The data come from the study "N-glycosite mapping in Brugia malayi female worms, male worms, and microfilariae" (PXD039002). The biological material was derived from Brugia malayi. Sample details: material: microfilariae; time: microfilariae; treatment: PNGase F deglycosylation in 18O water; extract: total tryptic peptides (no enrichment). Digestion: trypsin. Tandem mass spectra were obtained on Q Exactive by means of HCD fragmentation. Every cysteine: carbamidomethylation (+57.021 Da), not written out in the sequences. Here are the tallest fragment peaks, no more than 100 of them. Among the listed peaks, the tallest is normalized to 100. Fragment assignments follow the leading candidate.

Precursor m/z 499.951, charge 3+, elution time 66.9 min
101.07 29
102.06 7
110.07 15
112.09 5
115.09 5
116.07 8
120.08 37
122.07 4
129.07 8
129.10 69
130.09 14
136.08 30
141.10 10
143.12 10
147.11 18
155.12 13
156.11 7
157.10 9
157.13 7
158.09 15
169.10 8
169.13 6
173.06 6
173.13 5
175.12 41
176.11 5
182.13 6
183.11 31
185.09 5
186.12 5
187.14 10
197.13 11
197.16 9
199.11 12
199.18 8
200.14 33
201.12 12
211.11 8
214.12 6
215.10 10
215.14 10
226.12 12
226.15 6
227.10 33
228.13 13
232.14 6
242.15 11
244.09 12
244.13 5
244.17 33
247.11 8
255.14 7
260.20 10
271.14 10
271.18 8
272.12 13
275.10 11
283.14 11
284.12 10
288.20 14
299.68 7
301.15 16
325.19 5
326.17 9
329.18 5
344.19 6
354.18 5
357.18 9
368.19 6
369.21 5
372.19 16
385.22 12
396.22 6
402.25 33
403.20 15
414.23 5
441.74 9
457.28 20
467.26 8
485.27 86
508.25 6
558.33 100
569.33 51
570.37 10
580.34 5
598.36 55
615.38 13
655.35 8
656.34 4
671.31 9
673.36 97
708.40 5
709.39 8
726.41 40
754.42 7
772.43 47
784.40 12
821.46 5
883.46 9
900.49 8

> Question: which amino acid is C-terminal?
R = arginine.

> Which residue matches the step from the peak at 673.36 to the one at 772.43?
The peaks are 99.07 apart, matching valine (V) with residue mass 99.07.

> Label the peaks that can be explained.
* 175.12 = y1
* 288.20 = y2
* 402.25 = y3
* 558.33 = y5
* 673.36 = y6
* 772.43 = y7
* 900.49 = y8
* 186.12 = b2
* 301.15 = b3
* 372.19 = b4
* 485.27 = b5
* 598.36 = b6
* 299.68 = b6^2
* 726.41 = b7
* 158.09 = y1-NH3
* 271.18 = y2-NH3
* 385.22 = y3-NH3
* 656.34 = y6-NH3
* 883.46 = y8-NH3
* 169.10 = b2-NH3
* 283.14 = b3-H2O
* 284.12 = b3-NH3
* 354.18 = b4-H2O
* 467.26 = b5-H2O
* 580.34 = b6-H2O
* 708.40 = b7-H2O
* 709.39 = b7-NH3
* 344.19 = a4
* 457.28 = a5
* 129.10 = int GV-CO
* 157.10 = int GV
* 173.06 = int GD
* 200.14 = int QV-CO
* 214.12 = int VN
* 215.10 = int VN(+0.98)
* 228.13 = int QV
* 242.15 = int LQ
* 244.09 = int GDA
* 271.14 = int GVN
* 272.12 = int VN(+0.98)G
* 357.18 = int GDAL
* 101.07 = immonium Q
* 112.09 = immonium R-NH3

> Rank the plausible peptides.
KGDALLQVN(+0.98)GVNLR
Match confidence: 99%